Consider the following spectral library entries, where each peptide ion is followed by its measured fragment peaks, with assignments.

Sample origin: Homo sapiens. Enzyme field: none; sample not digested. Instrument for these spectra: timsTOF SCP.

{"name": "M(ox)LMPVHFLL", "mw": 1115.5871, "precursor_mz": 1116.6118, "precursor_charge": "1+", "x": [233.129,237.136,257.139,261.128,285.140,299.172,306.193,325.251,329.178,334.190,345.160,366.195,392.176,393.173,412.195,425.222,438.094,443.175,453.263,481.258,493.261,497.308,499.230,503.096,506.293,511.308,529.299,560.286,594.302,598.332,612.297,633.352,638.362,639.186,646.357,661.348,666.364,675.350,678.390,696.391,699.359,707.433,710.317,713.376,725.353,725.442,739.412,742.381,754.403,780.424,809.245,809.417,826.412,838.488,856.488,872.425,895.484,921.489,970.590,983.535,985.502,1003.525,1025.574,1052.611], "intensity": [11,7,9,7,25,8,29,9,8,16,9,6,8,14,9,9,8,7,8,35,8,6,12,8,6,7,33,13,13,6,11,29,9,8,7,65,8,7,7,10,12,11,8,6,100,71,9,6,7,28,15,18,6,20,10,24,10,18,7,6,7,7,26,76], "annotation": ["a2","","","b2","","","","","","PVH internal","","","b3","","","b4-CH4SO","","","","PVHF internal","","","","","","y4-H2O","","","","","","","","","","b6-CH4SO","","","","","","","","","b6","y6","","","","","","","","","y7","b7","","","","","b8","","","precursor-CH4SO"]}
Match confidence: highly likely
Close rivals: MLM(ox)PVHFLL - less likely

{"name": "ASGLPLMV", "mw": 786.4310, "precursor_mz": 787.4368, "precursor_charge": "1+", "x": [211.146,249.128,290.126,301.191,314.162,329.186,342.187,362.212,369.262,371.189,381.246,386.235,397.249,399.245,413.231,419.230,426.237,441.258,459.266,485.264,487.231,498.286,511.303,516.221,531.279,539.319,543.101,545.222,557.274,559.285,565.274,572.343,581.314,587.276,588.212,594.358,599.351,614.364,624.336,629.366,633.300,642.365,652.349,662.416,666.208,667.374,670.361,672.350,685.314,697.295,714.317,723.428,727.299,741.411,743.426,744.309,745.261,751.441,760.344,768.325,769.337,769.415,770.438,789.340], "intensity": [2,2,2,2,1,7,10,3,2,1,2,2,6,3,2,2,8,3,100,1,1,1,9,1,3,24,1,1,6,2,1,3,1,3,2,3,2,1,2,3,2,10,2,1,2,1,25,1,2,2,2,1,1,2,2,2,2,2,1,2,8,7,2,7], "annotation": ["LP internal","y2","","a4","","b4","PLM internal","y3","","","GLPL internal","","","","","","b5","y4-H2O","y4","","","","","","","b6","","","","","","y5","","","","","","","","y6","","a7","b7-H2O","","","","b7","","","","","","","","","","","","","","","","",""]}
Match confidence: highly likely
Close rivals: TNLPLMV - less likely

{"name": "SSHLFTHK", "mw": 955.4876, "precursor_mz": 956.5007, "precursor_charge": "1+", "x": [284.174,312.130,325.133,336.176,385.218,386.208,425.216,466.064,488.259,511.238,526.268,532.292,534.293,544.289,556.380,564.311,567.300,572.288,575.247,580.271,584.389,585.332,637.331,645.367,652.343,655.319,668.372,673.329,708.399,711.330,719.373,738.252,739.370,742.347,748.346,753.355,757.321,764.396,767.367,775.422,782.423,792.385,800.380,810.393,815.395,817.364,824.334,828.403,835.523,858.413,861.075,875.450,894.175,894.458,897.231,911.501,920.485,922.440,928.545,938.508,938.733,939.459,940.487,958.600], "intensity": [13,18,11,7,13,20,69,8,9,8,13,89,11,22,8,12,12,66,8,11,12,9,9,46,10,19,14,100,11,12,11,11,8,9,15,9,9,17,9,8,87,46,13,57,10,14,11,41,8,8,7,13,9,7,14,8,10,11,38,46,12,89,24,72], "annotation": ["y2","b3","","","y3","","b4","","","","","y4","","a5","","","","b5","","","","","","y5","","b6-H2O","","b6","","","","","","","","","","y6-H2O","","","y6","b7-H2O","","b7","","","","","","","","","","","","","","","","precursor-H2O","","precursor-NH3","",""]}
Match confidence: almost certain

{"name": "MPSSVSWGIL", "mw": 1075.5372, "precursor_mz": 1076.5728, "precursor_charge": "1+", "x": [227.106,329.171,353.183,356.152,357.151,359.154,363.171,372.196,403.168,440.213,441.236,456.228,458.228,469.228,470.236,474.238,477.252,484.223,502.236,503.228,505.218,514.207,543.267,553.246,555.319,571.251,574.298,582.312,583.319,589.272,616.303,617.299,627.288,640.264,657.326,658.268,675.386,684.315,685.318,691.312,697.281,700.339,701.321,713.410,714.416,718.305,719.308,729.345,730.367,747.349,757.337,758.347,761.375,797.360,804.369,814.362,831.393,832.390,861.488,917.473,927.448,945.469,1060.517,1078.555], "intensity": [10,15,11,40,12,9,15,15,9,20,14,16,19,43,77,15,12,47,20,56,9,9,10,30,16,21,15,18,39,59,9,24,9,19,15,10,9,14,28,9,9,17,50,38,92,19,47,9,34,16,17,40,12,12,13,60,16,100,37,18,18,92,9,13], "annotation": ["","","","","","","","","b4","","","","PSSVS internal","","","a5","","b5-H2O","b5","","","","","","","b6-H2O","","","","b6","","","","","","","","","","","","","","","","","","","","","b7-H2O","","","","a8","b8-H2O","","b8","","a9","b9-H2O","b9","",""]}
Match confidence: highly likely